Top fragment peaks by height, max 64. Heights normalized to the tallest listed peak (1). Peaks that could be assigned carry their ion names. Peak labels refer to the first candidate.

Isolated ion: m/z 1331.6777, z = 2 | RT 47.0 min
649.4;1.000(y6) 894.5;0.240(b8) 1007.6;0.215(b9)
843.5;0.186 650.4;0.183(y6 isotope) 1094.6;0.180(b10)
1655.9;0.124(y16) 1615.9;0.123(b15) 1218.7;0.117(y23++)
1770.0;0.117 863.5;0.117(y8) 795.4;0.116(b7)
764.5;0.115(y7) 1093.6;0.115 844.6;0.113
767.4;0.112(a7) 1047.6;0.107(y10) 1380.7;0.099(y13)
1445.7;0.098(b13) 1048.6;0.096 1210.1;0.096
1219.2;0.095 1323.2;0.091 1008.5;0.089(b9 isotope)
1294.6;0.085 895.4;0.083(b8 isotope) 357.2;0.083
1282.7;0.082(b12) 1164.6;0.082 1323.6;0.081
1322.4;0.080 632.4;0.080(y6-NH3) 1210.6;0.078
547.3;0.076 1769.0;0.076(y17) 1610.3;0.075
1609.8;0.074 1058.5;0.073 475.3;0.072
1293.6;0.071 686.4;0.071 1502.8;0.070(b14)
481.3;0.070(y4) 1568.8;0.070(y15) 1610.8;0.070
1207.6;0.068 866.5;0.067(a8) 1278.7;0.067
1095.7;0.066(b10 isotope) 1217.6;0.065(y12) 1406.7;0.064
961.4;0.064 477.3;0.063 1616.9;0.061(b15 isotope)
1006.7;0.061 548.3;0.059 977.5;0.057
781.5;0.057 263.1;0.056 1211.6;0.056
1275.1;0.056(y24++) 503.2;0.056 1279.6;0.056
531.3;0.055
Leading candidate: LIGMDQHVLSGMYGIAIVDPANGYK
Certainty: firm
Mods: none
Chemical formula: C119H188N30O35S2
Calculated monoisotopic mass: 2661.3295 Da
Backbone bonds with an ion: 14 of 24
Taxon: Nitrosopumilus maritimus
Order taken from the database: G3-H7, G11-M12, A16-I17, P20-A21, N22-K25

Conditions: This sample is of Nitrosopumilus maritimus SCM1 origin. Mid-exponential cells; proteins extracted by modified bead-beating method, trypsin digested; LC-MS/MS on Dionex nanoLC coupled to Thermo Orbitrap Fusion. Sample details: strain: SCM1; material: whole cells; medium: trace metal clean medium with 1 mM ammonia. Proteolysis was carried out with trypsin. Spectra from Orbitrap Fusion. Fragment m/z values are accurate only to about 0.5.